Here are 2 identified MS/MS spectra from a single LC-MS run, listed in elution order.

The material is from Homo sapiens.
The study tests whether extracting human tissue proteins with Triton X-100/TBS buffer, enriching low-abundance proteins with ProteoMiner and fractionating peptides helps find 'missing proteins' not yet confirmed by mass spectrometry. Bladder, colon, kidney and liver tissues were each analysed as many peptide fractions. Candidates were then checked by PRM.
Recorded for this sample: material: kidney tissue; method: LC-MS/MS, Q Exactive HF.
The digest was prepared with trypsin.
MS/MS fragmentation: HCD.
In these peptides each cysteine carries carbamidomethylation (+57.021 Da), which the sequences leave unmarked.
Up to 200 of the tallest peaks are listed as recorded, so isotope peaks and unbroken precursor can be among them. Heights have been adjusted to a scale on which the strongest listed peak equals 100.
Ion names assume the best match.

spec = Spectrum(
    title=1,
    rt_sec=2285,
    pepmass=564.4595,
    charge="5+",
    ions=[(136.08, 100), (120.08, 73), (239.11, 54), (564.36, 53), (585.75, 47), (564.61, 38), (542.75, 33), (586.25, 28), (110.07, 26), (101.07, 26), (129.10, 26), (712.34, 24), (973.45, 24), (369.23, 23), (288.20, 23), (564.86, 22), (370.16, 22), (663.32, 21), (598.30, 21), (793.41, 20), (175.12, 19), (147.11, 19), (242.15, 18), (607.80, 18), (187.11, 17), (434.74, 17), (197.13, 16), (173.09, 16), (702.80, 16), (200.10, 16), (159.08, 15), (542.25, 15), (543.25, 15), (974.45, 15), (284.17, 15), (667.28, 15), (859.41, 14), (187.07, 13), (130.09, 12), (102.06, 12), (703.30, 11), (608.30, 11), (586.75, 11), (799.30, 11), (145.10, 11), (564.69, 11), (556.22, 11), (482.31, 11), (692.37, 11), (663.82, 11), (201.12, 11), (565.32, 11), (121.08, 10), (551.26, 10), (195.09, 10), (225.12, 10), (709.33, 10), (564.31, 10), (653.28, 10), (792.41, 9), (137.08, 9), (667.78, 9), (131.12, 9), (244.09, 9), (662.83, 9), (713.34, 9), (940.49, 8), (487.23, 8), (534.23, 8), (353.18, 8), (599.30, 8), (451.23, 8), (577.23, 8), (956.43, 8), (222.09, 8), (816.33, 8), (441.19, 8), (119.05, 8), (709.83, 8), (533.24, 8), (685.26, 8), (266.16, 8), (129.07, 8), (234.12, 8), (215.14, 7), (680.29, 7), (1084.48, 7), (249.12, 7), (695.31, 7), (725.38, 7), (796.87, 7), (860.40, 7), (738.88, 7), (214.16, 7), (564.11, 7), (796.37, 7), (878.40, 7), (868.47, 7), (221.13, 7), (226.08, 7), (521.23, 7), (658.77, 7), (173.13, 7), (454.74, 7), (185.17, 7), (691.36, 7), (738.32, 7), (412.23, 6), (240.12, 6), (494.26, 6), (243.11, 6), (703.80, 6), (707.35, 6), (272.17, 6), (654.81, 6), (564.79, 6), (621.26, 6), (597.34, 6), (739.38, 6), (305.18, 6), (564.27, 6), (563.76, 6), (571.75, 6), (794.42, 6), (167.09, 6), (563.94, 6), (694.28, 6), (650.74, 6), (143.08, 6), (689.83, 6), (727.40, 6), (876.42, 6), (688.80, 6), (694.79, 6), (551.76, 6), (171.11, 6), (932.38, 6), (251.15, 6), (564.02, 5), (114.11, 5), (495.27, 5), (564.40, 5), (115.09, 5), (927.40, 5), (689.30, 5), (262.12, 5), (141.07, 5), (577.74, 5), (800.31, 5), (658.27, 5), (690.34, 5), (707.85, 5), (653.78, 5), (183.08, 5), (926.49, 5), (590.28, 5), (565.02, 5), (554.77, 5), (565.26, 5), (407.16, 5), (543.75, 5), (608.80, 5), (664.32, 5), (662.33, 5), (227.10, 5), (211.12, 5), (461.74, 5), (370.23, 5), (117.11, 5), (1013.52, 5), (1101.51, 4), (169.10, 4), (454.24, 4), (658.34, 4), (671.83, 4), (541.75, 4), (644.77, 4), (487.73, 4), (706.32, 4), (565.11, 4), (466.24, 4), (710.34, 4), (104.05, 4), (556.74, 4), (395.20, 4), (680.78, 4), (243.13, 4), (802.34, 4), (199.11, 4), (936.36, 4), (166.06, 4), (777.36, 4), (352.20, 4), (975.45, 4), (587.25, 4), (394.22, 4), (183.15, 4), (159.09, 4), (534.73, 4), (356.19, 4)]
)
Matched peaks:
m/z 147.11: y1
m/z 284.17: y2
m/z 412.23: y3
m/z 598.30: y5
m/z 200.10: y5+++
m/z 712.34: y6
m/z 859.41: y7
m/z 973.45: y8
m/z 487.23: y8++
m/z 1101.51: y9
m/z 551.26: y9++
m/z 607.80: y10++
m/z 671.83: y11++
m/z 707.35: y12++
m/z 239.11: b2
m/z 370.16: b3
m/z 441.19: b4
m/z 556.22: b5
m/z 685.26: b6
m/z 799.30: b7
m/z 927.40: b8
m/z 521.23: b9++
m/z 585.75: b10++
m/z 667.28: b11++
m/z 702.80: b12++
m/z 738.32: b13++
m/z 802.34: b14++
m/z 129.10: y1-H2O
m/z 130.09: y1-NH3
m/z 266.16: y2-H2O
m/z 394.22: y3-H2O
m/z 395.20: y3-NH3
m/z 695.31: y6-NH3
m/z 956.43: y8-NH3
m/z 1084.48: y9-NH3
m/z 542.25: y9-H2O++
m/z 542.75: y9-NH3++
m/z 662.83: y11-H2O++
m/z 663.32: y11-NH3++
m/z 577.23: b10-NH3++
m/z 658.27: b11-H2O++
m/z 658.77: b11-NH3++
m/z 694.28: b12-NH3++
m/z 211.12: a2
m/z 115.09: int. AA-CO
m/z 143.08: int. AA
m/z 159.08: int. AD-CO
m/z 187.07: int. AD
m/z 214.16: int. QL-CO
m/z 226.08: int. EN-H2O
m/z 234.12: int. NF-CO
m/z 242.15: int. QL
m/z 243.11: int. QN
m/z 244.09: int. EN
m/z 262.12: int. NF
m/z 356.19: int. LQN
m/z 407.16: int. NEY
m/z 101.07: imm Q
m/z 102.06: imm E
m/z 104.05: imm M
m/z 110.07: imm H
m/z 120.08: imm F
m/z 136.08: imm Y
m/z 121.08: imm F M+1
m/z 137.08: imm Y M+1
m/z 240.12: b2 M+1
m/z 487.73: y8++ M+1
m/z 543.25: y9-NH3++ M+1
m/z 543.75: y9-NH3++ M+2
m/z 551.76: y9++ M+1
m/z 577.74: b10-NH3++ M+1
m/z 586.25: b10++ M+1
m/z 586.75: b10++ M+2
m/z 587.25: b10++ M+3
m/z 599.30: y5 M+1
m/z 608.30: y10++ M+1
m/z 608.80: y10++ M+2
m/z 663.82: y11-NH3++ M+1
m/z 664.32: y11-NH3++ M+2
m/z 667.78: b11++ M+1
m/z 703.30: b12++ M+1
m/z 703.80: b12++ M+2
m/z 707.85: y12++ M+1
m/z 713.34: y6 M+1
m/z 800.31: b7 M+1
m/z 860.40: y7 M+1
m/z 974.45: y8 M+1
m/z 975.45: y8 M+2
First choice: THMADENKNEYAAQLQNFNGEQHK as its M+1 isotope
How sure: high
Mods: none
Calculated monoisotopic mass: 2816.2573 Da
Bonds covered: 21 of 23
From protein: Formin-binding protein 1-like (FNBP1L, Q5T0N5)
Precursor neutral mass: 2817.261 Da (M+1 peak)

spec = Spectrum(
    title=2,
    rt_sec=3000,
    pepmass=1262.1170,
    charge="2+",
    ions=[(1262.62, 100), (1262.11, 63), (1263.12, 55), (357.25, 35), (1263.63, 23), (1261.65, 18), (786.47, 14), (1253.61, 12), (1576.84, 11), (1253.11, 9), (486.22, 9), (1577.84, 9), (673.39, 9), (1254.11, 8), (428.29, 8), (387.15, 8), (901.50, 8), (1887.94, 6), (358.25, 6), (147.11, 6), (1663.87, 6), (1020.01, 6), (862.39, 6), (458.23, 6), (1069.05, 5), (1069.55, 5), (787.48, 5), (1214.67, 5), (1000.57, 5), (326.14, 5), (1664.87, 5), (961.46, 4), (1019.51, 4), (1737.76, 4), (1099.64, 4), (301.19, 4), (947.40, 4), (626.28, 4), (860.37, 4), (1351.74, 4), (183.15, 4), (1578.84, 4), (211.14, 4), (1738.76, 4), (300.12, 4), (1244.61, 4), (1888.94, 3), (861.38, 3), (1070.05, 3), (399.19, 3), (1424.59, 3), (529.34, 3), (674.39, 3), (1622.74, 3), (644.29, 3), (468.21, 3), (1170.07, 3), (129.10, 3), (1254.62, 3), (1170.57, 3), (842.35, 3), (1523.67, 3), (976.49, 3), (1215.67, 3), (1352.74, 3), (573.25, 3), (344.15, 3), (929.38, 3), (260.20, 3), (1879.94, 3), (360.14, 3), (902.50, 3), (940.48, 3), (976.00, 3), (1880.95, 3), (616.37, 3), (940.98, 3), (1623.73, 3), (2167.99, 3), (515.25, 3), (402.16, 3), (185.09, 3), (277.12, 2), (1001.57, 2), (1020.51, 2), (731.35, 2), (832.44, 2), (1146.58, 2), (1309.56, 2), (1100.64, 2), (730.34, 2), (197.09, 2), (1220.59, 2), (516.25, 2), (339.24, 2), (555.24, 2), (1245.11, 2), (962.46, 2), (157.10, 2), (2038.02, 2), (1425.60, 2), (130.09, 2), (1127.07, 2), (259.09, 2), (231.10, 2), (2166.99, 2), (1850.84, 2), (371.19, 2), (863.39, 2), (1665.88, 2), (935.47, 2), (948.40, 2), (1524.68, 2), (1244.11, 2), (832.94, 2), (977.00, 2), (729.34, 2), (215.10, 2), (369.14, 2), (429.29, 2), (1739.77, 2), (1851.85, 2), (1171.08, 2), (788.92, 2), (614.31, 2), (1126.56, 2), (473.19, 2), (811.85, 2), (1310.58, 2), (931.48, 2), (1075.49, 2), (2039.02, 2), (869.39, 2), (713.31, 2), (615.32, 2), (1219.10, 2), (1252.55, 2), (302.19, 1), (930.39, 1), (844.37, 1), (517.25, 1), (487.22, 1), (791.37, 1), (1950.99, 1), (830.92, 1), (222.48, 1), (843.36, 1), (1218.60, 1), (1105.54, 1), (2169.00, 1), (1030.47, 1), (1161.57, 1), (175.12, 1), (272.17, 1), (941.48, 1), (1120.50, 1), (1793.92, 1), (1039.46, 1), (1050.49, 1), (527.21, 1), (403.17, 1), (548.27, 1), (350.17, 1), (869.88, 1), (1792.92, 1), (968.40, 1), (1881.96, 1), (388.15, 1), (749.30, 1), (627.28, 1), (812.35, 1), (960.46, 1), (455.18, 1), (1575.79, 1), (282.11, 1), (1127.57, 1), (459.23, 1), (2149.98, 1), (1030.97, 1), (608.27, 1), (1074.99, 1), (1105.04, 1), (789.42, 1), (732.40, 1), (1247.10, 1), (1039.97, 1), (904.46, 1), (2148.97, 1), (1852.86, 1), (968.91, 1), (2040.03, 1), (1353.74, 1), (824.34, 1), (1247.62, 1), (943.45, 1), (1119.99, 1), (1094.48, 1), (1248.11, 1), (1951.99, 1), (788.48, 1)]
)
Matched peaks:
m/z 147.11: y1
m/z 260.20: y2
m/z 357.25: y3
m/z 428.29: y4
m/z 529.34: y5
m/z 616.37: y6
m/z 673.39: y7
m/z 786.47: y8
m/z 901.50: y9
m/z 1000.57: y10
m/z 1099.64: y11
m/z 1214.67: y12
m/z 1576.84: y15
m/z 788.92: y15++
m/z 1663.87: y16
m/z 832.44: y16++
m/z 1792.92: y17
m/z 1879.94: y18
m/z 940.48: y18++
m/z 1950.99: y19
m/z 976.00: y19++
m/z 2038.02: y20
m/z 1019.51: y20++
m/z 1069.05: y21++
m/z 1126.56: y22++
m/z 1170.07: y23++
m/z 1218.60: y24++
m/z 185.09: b2
m/z 387.15: b4
m/z 486.22: b5
m/z 573.25: b6
m/z 644.29: b7
m/z 860.37: b9
m/z 947.40: b10
m/z 1309.56: b13
m/z 1424.59: b14
m/z 1523.67: b15
m/z 1622.74: b16
m/z 1737.76: b17
m/z 869.39: b17++
m/z 1850.84: b18
m/z 2166.99: b22
m/z 129.10: y1-H2O
m/z 130.09: y1-NH3
m/z 339.24: y3-H2O
m/z 1161.57: y23-NH3++
m/z 369.14: b4-H2O
m/z 468.21: b5-H2O
m/z 555.24: b6-H2O
m/z 626.28: b7-H2O
m/z 713.31: b8-H2O
m/z 842.35: b9-H2O
m/z 929.38: b10-H2O
m/z 1039.46: b21-H2O++
m/z 2148.97: b22-H2O
m/z 1074.99: b22-H2O++
m/z 1075.49: b22-NH3++
m/z 157.10: a2
m/z 458.23: a5
m/z 1253.11: precursor-H2O++
m/z 1262.11: precursor++
m/z 183.15: int. PL-CO
m/z 211.14: int. PL
m/z 215.10: int. DV
m/z 282.11: int. PSD-H2O
m/z 300.12: int. PSD
m/z 399.19: int. PSDV
m/z 358.25: y3 M+1
m/z 388.15: b4 M+1
m/z 429.29: y4 M+1
m/z 459.23: a5 M+1
m/z 487.22: b5 M+1
m/z 627.28: b7-H2O M+1
m/z 674.39: y7 M+1
m/z 787.48: y8 M+1
m/z 788.48: y8 M+2
m/z 789.42: y15++ M+1
m/z 832.94: y16++ M+1
m/z 843.36: b9-H2O M+1
m/z 869.88: b17++ M+1
m/z 902.50: y9 M+1
m/z 930.39: b10-H2O M+1
m/z 940.98: y18++ M+1
m/z 941.48: y18++ M+2
m/z 948.40: b10 M+1
m/z 976.49: y19++ M+1
m/z 977.00: y19++ M+2
m/z 1001.57: y10 M+1
m/z 1020.01: y20++ M+1
m/z 1020.51: y20++ M+2
m/z 1039.97: b21-H2O++ M+1
m/z 1069.55: y21++ M+1
m/z 1070.05: y21++ M+2
m/z 1100.64: y11 M+1
m/z 1127.07: y22++ M+1
m/z 1127.57: y22++ M+2
m/z 1170.57: y23++ M+1
m/z 1171.08: y23++ M+2
m/z 1215.67: y12 M+1
m/z 1219.10: y24++ M+1
m/z 1253.61: precursor-H2O++ M+1
m/z 1254.11: precursor-H2O++ M+2
m/z 1254.62: precursor-H2O++ M+3
m/z 1262.62: precursor++ M+1
m/z 1263.12: precursor++ M+2
m/z 1263.63: precursor++ M+3
m/z 1310.58: b13 M+1
m/z 1425.60: b14 M+1
m/z 1524.68: b15 M+1
m/z 1577.84: y15 M+1
m/z 1578.84: y15 M+2
m/z 1623.73: b16 M+1
m/z 1664.87: y16 M+1
m/z 1665.88: y16 M+2
m/z 1738.76: b17 M+1
m/z 1739.77: b17 M+2
m/z 1793.92: y17 M+1
m/z 1851.85: b18 M+1
m/z 1852.86: b18 M+2
m/z 1880.95: y18 M+1
m/z 1881.96: y18 M+2
m/z 1951.99: y19 M+1
m/z 2039.02: y20 M+1
m/z 2040.03: y20 M+2
m/z 2149.98: b22-H2O M+1
m/z 2167.99: b22 M+1
m/z 2169.00: b22 M+2
First choice: SPSDVSASESPQHDVVDLGSTAPLK
How sure: very high
Mods: none
Calculated monoisotopic mass: 2522.2136 Da
Bonds covered: 22 of 24
From protein: Transmembrane protein 102 (TMEM102, Q8N9M5)
Precursor neutral mass: 2522.219 Da